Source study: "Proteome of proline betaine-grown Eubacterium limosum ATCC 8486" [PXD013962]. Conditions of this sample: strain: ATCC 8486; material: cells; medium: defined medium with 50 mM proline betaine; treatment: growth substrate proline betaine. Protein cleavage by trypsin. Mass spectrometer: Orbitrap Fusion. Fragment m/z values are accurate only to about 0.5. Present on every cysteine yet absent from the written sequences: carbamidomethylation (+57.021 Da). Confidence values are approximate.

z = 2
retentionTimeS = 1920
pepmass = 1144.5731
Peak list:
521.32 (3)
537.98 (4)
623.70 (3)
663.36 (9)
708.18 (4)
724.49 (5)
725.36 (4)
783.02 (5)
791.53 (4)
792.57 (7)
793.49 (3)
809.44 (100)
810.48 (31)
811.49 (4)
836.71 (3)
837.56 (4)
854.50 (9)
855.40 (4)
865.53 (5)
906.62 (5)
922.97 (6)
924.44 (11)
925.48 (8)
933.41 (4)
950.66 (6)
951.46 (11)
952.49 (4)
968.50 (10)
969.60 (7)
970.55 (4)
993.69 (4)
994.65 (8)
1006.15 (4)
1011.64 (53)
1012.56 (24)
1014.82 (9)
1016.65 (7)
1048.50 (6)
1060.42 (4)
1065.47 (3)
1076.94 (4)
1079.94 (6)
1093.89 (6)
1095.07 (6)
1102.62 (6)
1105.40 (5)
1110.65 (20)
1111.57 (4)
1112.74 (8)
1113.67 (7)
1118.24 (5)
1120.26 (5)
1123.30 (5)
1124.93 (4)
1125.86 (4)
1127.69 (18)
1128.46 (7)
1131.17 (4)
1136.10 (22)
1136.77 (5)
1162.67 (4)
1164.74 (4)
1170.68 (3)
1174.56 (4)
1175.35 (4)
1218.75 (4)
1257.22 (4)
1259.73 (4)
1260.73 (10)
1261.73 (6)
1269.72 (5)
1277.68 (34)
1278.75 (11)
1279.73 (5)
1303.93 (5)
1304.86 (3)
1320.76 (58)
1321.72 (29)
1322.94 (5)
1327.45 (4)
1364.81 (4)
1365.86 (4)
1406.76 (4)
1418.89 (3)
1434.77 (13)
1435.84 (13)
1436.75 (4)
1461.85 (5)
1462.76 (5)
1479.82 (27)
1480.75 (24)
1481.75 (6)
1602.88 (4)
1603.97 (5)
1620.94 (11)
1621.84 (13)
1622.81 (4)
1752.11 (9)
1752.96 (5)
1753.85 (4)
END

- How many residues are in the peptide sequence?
  20 residues.

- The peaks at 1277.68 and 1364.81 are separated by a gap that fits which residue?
  Spacing 87.13 -> serine (S), residue mass 87.03.

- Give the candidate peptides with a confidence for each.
  FLYIMGENPLVSDPNTNHVK
P(correct): 99%

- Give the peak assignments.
    809.44 y7
  1320.76 y12
  1011.64 y9
  1277.68 b11
  810.48 y7 M+1
  1321.72 y12 M+1
  1479.82 b13
  1480.75 b13 M+1
  1012.56 y9 M+1
  1110.65 y10
  1434.77 y13
  1621.84 y15 M+1
  1435.84 y13 M+1
  951.46 b8-17
  924.44 y8
  1620.94 y15
  1278.75 b11 M+1
  1260.73 b11-17
  968.50 b8
  854.50 b7
  1014.82 y18^2+
  1752.11 y16
  925.48 y8 M+1
  969.60 b8 M+1
  792.57 y7-17
  1048.50 b9-17
  1261.73 b11-17 M+1
  950.66 b8-18
  1461.85 b13-18
  1752.96 y16 M+1
  1111.57 y10 M+1
  1364.81 b12
  855.40 b7 M+1
  1259.73 b11-18
  952.49 b8-17 M+1
  1365.86 b12 M+1
  791.53 y7-18
  1602.88 y15-18
  1065.47 b9
  793.49 y7-17 M+1

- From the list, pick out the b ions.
  b7, b8, b9, b11, b12 and b13.

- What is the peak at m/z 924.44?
  The ion observed at m/z 924.44 is y8. It represents the last 8 residues (DPNTNHVK), charge 1+.